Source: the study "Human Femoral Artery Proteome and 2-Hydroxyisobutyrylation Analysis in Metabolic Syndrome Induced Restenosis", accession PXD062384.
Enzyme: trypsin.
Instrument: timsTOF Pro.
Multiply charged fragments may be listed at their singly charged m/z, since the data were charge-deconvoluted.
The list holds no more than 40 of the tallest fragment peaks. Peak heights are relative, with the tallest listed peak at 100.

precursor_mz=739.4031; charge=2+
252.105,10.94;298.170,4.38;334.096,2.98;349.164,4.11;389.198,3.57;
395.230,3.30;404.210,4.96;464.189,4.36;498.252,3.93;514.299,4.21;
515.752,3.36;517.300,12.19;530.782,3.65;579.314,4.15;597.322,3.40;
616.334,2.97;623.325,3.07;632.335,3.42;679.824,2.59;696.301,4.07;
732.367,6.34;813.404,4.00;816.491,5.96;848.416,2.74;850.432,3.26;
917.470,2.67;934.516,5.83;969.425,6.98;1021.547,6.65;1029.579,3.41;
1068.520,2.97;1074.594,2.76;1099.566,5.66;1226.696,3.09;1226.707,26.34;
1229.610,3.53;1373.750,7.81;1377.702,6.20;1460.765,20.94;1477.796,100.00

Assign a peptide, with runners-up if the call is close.
NHPDVVSVILEQK
Conf.: 0.99

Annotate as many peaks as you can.
p at 1477.796 | y4 at 517.300 | b2 at 252.105 | y7 at 816.491 | y3 at 404.210 | b4 at 464.189 | b3 at 349.164 | y11 at 1226.696 | b10 at 1074.594 | b8 at 848.416

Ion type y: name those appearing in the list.
y3, y4, y7 and y11.

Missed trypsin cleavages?
No missed sites.

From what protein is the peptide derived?
Rabankyrin-5 (ANKFY1, Q9P2R3), residues 554 to 566.

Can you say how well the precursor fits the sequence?
Calculation gives m/z 739.4041, hence an error of -1.3 ppm.